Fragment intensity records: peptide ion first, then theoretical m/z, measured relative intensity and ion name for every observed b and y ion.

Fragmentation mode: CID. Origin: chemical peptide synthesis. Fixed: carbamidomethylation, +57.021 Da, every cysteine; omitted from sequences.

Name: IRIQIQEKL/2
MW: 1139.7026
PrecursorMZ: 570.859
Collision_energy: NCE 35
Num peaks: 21
259.15 1 y4^2
260.20 10 y2
270.19 8 b2
312.71 2 b5^2
315.69 1 y5^2
383.28 6 b3
389.24 8 y3
436.27 3 y7^2
441.26 8 b7^2
505.31 11 b8^2
511.34 29 b4
514.32 56 y8^2
517.30 9 y4
624.42 47 b5
630.38 8 y5
752.48 70 b6
758.44 4 y6
871.52 7 y7
881.52 100 b7
1009.62 8 b8
1027.63 1 y8

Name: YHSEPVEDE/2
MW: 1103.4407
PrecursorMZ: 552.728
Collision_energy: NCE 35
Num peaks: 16
263.09 50 y2
301.13 3 b2
357.17 2 b6^2
388.16 3 b3
392.13 20 y3
421.69 6 b7^2
479.20 20 b8^2
491.20 2 y4
517.20 39 b4
588.25 40 y5
614.26 2 b5
713.33 65 b6
717.29 2 y6
804.33 2 y7
842.37 100 b7
957.39 40 b8

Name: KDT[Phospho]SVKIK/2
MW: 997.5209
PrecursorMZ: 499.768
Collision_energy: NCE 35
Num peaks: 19
147.11 21 y1
244.13 76 b2
256.59 3 b4^2
260.20 45 y2
306.13 3 b5^2
370.17 24 b6^2
378.21 26 y6^2
388.29 33 y3
425.14 52 b3
426.71 20 b7^2
435.72 72 y7^2
487.36 65 y4
512.18 6 b4
574.39 100 y5
611.24 28 b5
739.34 61 b6
755.41 82 y6
852.42 43 b7
870.43 71 y7